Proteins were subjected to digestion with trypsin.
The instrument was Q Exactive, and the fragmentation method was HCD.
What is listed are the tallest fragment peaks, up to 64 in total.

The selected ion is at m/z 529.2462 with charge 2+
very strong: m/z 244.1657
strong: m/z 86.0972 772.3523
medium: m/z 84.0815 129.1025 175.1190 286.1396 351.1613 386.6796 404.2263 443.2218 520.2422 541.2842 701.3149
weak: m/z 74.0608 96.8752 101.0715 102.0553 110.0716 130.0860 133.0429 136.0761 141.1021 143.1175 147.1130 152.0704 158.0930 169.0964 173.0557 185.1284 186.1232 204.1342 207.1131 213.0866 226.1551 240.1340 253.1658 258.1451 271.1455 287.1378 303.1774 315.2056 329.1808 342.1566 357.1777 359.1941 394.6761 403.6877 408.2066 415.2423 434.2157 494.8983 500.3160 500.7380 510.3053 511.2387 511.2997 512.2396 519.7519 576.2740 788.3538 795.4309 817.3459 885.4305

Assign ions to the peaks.
| m/z | ion |
|---|---|
| 175.1190 | y1+ |
| 303.1774 | y3+ |
| 404.2263 | y4+ |
| 541.2842 | y5+ |
| 271.1455 | y5++ |
| 701.3149 | y6+ |
| 351.1613 | y6++ |
| 772.3523 | y7+ |
| 386.6796 | y7++ |
| 885.4305 | y8+ |
| 443.2218 | y8++ |
| 500.7380 | y9++ |
| 173.0557 | b2+ |
| 286.1396 | b3+ |
| 357.1777 | b4+ |
| 158.0930 | y1-NH3+ |
| 342.1566 | y6-H2O++ |
| 434.2157 | y8-H2O++ |
| 258.1451 | a3+ |
| 329.1808 | a4+ |
| 520.2422 | precursor-H2O++ |
| 185.1284 | internal-IA |
| 74.0608 | imm(T) |
| 86.0972 | imm(L/I) |
| 110.0716 | imm(H) |
| 133.0429 | imm(C(cam)) |

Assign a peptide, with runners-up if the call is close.
GDIAC(+57.02)HTGAR
Chance of being right: 99%

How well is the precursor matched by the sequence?
A theoretical m/z of 529.2458 puts the error at +0.7 ppm.

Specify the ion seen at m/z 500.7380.
That's y9++ at m/z 500.7380, in other words the last 9 residues (DIACHTGAR), charge 2+.

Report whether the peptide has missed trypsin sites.
Missed sites: 0.